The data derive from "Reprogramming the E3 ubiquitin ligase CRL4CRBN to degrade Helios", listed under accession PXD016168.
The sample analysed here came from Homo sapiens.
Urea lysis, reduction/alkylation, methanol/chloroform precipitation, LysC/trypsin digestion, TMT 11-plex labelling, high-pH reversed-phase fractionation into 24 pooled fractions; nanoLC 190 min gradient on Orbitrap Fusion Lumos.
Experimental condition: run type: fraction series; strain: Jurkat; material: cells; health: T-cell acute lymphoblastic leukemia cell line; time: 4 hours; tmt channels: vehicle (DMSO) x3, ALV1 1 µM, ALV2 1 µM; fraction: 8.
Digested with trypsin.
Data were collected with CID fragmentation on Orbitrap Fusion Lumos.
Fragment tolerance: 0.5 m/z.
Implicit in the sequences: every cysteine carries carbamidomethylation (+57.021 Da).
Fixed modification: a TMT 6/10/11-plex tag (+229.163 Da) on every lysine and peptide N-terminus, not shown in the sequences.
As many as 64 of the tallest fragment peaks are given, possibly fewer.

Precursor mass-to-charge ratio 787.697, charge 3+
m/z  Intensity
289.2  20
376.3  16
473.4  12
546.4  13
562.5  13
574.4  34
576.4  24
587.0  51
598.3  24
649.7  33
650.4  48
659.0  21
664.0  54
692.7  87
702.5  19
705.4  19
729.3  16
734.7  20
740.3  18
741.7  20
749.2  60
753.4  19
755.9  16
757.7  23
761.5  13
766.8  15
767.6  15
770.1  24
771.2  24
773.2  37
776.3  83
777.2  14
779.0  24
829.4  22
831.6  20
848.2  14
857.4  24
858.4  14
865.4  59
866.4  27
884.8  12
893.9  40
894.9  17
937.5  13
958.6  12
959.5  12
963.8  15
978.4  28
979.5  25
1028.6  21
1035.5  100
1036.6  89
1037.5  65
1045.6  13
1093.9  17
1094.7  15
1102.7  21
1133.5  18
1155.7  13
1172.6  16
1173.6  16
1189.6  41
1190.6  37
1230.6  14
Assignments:
  289.2 y2 +NR
  576.4 y5 +SAE
  705.4 y6 +E
  865.4 y7 +C
  978.4 y8 +L
  1035.5 y9 +G
  587.0 y10 2+ +H
  659.0 y12 2+ +SG
  702.5 y13 2+ +S
  473.4 b2 +EN
  574.4 b3 +T
  857.4 b5 +PW
  958.6 b6 +T
  1045.6 b7 +S
  1189.6 b9 +SG
  664.0 b10 2+ +H
  692.7 b11 2+ +G
  749.2 b12 2+ +L
  893.9 b14 2+ +CE
  1093.9 b18 2+
  546.4 a3
  1172.6 y10 or b9-NH3
  858.4 b5 13C
  866.4 y7 13C
  1190.6 b9 13C
Sequence: ENTPWTSSGHGLCESAENR
Probability correct: 99%
Alternative assignments: none
Elemental formula: C94[13C]4H150N29[15N]O36S
Calculated mass: 2360.0654 Da
Cleavages seen: 13 of 18
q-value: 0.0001
Protein: G patch domain-containing protein 2-like (GPATCH2L, Q9NWQ4)
Protein's organism: Homo sapiens
Measured neutral mass: 2360.069 Da
Residues the ladder does not order: E1-N2, P4-W5, S8-G9, S15-E17